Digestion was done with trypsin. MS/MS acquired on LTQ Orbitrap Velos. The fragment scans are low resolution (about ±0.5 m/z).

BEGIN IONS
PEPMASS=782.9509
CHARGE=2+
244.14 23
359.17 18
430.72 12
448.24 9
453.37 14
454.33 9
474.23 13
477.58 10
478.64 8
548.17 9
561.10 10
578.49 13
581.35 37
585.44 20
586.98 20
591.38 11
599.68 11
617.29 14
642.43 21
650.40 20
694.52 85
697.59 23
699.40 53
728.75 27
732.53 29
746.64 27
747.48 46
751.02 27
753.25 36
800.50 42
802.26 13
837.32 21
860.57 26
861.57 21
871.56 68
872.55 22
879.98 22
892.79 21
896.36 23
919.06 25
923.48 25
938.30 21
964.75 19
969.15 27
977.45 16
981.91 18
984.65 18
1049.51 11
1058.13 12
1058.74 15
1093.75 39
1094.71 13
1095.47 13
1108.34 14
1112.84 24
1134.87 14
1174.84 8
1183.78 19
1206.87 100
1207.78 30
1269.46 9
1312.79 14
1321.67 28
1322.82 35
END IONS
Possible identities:
#1 [Delta:H(2)C(2)]-LLEAQIATGGIIDPK | fairly high, 90%
Error: +0.0 ppm; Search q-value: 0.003; Precursor neutral mass: 1563.887 Da
Explained peaks: 1206.87 (b12), 694.52 (b6), 871.56 (y9), 699.40 (y7), 747.48 (b7-H2O), 800.50 (y8), 1093.75 (b11), 581.35 (b5), 1207.78 (b12 13C), 1321.67 (b13), 923.48 (b9), 1112.84 (y11), 244.14 (y2), 872.55 (y9 13C), 642.43 (y6), 585.44 (y5), 1183.78 (y12), 359.17 (y3), 984.65 (y10), 453.37 (b4), 1312.79 (y13), 1094.71 (b11 13C)